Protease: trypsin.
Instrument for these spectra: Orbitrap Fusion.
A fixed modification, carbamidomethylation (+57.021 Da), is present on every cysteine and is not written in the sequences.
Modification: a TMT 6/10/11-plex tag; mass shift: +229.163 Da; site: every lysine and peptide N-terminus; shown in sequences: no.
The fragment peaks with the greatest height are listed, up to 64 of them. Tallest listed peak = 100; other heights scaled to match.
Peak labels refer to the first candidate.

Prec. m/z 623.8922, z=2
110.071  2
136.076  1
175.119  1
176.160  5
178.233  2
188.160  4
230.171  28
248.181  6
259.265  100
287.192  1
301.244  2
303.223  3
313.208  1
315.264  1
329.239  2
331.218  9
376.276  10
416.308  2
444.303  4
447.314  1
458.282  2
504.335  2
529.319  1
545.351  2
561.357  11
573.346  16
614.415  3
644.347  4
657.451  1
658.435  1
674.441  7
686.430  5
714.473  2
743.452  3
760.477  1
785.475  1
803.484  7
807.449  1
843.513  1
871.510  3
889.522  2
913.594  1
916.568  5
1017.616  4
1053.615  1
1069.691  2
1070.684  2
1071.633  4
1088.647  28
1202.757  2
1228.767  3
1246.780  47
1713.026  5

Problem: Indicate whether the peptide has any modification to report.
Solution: Negative.

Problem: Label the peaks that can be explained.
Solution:
230.17 → cleaved tag
303.22 → a1
331.22 → b1
376.28 → y1
416.31 → a2
444.30 → b2
504.34 → y2
545.35 → a3
561.36 → y3
573.35 → b3
658.44 → a4
674.44 → y4
686.43 → b4
743.45 → b5
785.48 → y5-H2O
803.48 → y5
843.51 → a6
871.51 → b6
916.57 → y6
1246.78 → p

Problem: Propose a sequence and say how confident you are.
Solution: TIEIGQK, 0.99
Probable co-eluting peptide: VEADGVKGPIAK, charge 3, m/z 624.39; its peaks: y2 447.31, b2 458.28, b3 529.32, b4 644.35, y4 657.45, y5 714.47